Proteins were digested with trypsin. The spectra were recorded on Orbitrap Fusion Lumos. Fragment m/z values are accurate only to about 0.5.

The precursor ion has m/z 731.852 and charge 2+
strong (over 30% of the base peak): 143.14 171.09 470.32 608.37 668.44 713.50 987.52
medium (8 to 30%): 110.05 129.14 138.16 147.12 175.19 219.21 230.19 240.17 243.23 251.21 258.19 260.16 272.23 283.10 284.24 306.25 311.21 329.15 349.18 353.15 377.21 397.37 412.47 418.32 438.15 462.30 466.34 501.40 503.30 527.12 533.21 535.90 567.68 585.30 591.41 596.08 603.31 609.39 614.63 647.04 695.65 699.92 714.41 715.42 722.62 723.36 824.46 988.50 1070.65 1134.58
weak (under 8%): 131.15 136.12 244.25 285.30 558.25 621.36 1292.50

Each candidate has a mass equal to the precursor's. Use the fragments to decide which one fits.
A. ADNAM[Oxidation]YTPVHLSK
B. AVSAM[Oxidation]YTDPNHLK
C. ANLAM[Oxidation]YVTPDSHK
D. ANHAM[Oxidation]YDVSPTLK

B, that is, AVSAM[Oxidation]YTDPNHLK. Count the b and y ions that match: 2 for A, 16 for B, 2 for C and 3 for D.

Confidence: confident
Fragment assignments: 147.12 = y1 | 260.16 = y2 | 397.37 = y3 | 608.37 = y5 | 723.36 = y6 | 824.46 = y7 | 987.52 = y8 | 1134.58 = y9 | 603.31 = y10++ | 1292.50 = y11 | 647.04 = y11++ | 171.09 = b2 | 258.19 = b3 | 329.15 = b4 | 129.14 = y1-H2O | 243.23 = y2-NH3 | 591.41 = y5-NH3 | 240.17 = b3-H2O | 311.21 = b4-H2O | 621.36 = b6-H2O | 143.14 = a2 | 230.19 = a3 | 110.05 = immonium H | 136.12 = immonium Y | 609.39 = y5 13C | 988.50 = y8 13C